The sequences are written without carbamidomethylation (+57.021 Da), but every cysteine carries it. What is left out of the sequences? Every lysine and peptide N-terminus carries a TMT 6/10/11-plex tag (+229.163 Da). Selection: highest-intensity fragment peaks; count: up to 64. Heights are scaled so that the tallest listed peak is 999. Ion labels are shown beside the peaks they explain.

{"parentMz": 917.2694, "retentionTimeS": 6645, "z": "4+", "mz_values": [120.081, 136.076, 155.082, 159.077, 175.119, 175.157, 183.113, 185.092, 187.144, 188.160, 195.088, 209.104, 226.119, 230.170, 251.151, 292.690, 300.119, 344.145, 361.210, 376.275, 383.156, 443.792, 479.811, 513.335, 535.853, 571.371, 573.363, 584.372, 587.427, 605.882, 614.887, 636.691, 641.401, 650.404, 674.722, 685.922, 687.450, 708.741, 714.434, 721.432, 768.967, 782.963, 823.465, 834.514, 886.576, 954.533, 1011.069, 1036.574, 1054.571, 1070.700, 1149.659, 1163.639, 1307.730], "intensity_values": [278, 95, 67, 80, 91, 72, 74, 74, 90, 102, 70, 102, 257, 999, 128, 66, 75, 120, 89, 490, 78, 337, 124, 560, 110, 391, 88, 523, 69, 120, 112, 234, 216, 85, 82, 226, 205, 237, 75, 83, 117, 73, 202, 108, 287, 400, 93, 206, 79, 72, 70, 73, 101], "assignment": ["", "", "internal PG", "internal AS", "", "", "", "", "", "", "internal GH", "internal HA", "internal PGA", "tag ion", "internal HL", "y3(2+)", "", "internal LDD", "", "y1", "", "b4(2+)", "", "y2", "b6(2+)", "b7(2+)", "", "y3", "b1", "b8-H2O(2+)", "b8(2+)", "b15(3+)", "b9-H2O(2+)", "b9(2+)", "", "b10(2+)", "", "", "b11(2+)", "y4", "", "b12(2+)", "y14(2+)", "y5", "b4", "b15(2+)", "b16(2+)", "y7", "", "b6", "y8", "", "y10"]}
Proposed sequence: KIADALASAAGHLDDLPGALSALSDLHAHK - very high, 99%
Elemental formula: C154[13C]12H272N41[15N]3O48 | Calculated mass: 3665.0509 Da | Explained intensity: 77% | Cleavages seen: 19 of 29 | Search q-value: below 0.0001 | Source protein: Alpha-globin (Hbat1, A8DUV1) | Position in protein: 62-91 | Organism: Mus musculus | Observed mass: 3665.048 Da

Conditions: Sample: Mus musculus. Sample conditions: material: liver. Digestion of the proteins employed trypsin. Spectra were acquired on Q Exactive HF.